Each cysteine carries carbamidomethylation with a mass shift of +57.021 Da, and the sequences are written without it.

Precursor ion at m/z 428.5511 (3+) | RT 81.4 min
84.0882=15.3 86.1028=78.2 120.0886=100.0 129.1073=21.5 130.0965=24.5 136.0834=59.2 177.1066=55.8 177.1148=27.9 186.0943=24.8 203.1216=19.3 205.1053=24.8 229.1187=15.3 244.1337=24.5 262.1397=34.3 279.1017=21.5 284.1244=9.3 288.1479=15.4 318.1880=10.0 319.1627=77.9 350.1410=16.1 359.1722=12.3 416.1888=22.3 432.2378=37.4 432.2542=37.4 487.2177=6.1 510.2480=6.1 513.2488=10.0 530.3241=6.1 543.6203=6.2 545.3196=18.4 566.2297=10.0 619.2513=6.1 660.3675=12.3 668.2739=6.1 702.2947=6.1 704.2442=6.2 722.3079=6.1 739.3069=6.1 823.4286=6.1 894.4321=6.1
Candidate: GFGQAYDILGDK
Estimated confidence: 99%
Modifications: none; Error: +9.4 ppm; Bond coverage: 8 of 11; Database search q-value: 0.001; Species: Helicobacter pylori; Measured neutral mass: 1282.631 Da
Annotation: 262.1397 = y2, 319.1627 = y3, 432.2378 = y4, 545.3196 = y5, 660.3675 = y6, 823.4286 = y7, 894.4321 = y8, 205.1053 = b2, 739.3069 = b7, 244.1337 = y2-H2O, 177.1066 = a2, 350.1410 = internal AYD

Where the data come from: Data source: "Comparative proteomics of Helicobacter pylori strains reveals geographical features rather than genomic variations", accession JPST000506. Experimental condition: organism: Helicobacter pylori. Cleaved with trypsin.